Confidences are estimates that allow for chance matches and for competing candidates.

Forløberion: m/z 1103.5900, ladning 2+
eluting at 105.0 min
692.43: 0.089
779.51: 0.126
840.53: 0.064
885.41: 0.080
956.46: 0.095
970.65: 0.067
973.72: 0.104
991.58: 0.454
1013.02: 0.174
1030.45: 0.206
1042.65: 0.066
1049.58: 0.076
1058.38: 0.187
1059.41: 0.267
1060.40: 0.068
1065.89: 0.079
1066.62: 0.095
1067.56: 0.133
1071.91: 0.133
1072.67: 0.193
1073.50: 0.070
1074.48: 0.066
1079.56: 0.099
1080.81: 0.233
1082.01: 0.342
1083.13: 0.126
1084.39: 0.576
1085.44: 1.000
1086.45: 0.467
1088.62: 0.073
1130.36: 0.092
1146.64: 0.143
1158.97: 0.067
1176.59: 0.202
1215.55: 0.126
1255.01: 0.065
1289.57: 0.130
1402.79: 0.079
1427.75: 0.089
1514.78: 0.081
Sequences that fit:
1. QNILYTALLANPDSPSLTFK (probable, 90%)
Modifications: none | Chemical formula: C101H160N24O31 | Monoisotopic mass: 2205.1681 Da | Matched intensity: 24% | Cleavages seen: 6 of 19 | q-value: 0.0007 | Source protein: mRNA 3'-end-processing protein RNA14 (RNA14, P25298) | Protein's organism: Saccharomyces cerevisiae | Precursor neutral mass: 2205.165 Da | Residues the ladder does not order: Q1-A7, A10-N11, P12-D13, P15-K20
Matched peaks:
692.43: 0.089 y6
779.51: 0.126 y7
840.53: 0.064 ?
885.41: 0.080 ?
956.46: 0.095 ?
970.65: 0.067 ?
973.72: 0.104 ?
991.58: 0.454 y9
1013.02: 0.174 ?
1030.45: 0.206 b9
1042.65: 0.066 ?
1049.58: 0.076 ?
1058.38: 0.187 ?
1059.41: 0.267 ?
1060.40: 0.068 ?
1065.89: 0.079 ?
1066.62: 0.095 ?
1067.56: 0.133 ?
1071.91: 0.133 ?
1072.67: 0.193 ?
1073.50: 0.070 ?
1074.48: 0.066 ?
1079.56: 0.099 ?
1080.81: 0.233 ?
1082.01: 0.342 ?
1083.13: 0.126 ?
1084.39: 0.576 ?
1085.44: 1.000 ?
1086.45: 0.467 ?
1088.62: 0.073 y10-NH3
1130.36: 0.092 ?
1146.64: 0.143 ?
1158.97: 0.067 ?
1176.59: 0.202 y11
1215.55: 0.126 b11
1255.01: 0.065 ?
1289.57: 0.130 y12
1402.79: 0.079 y13
1427.75: 0.089 b13
1514.78: 0.081 b14

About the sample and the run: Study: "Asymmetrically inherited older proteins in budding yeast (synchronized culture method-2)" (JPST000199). Species of origin: Saccharomyces cerevisiae. Sample conditions: run type: fraction series; material: daughter cells; time: one synchronized cell cycle from virgin G1 cells; fraction: 9. Enzyme used for proteolysis: trypsin. Acquisition was done on LTQ Orbitrap. The fragment scans are low resolution (about ±0.5 m/z).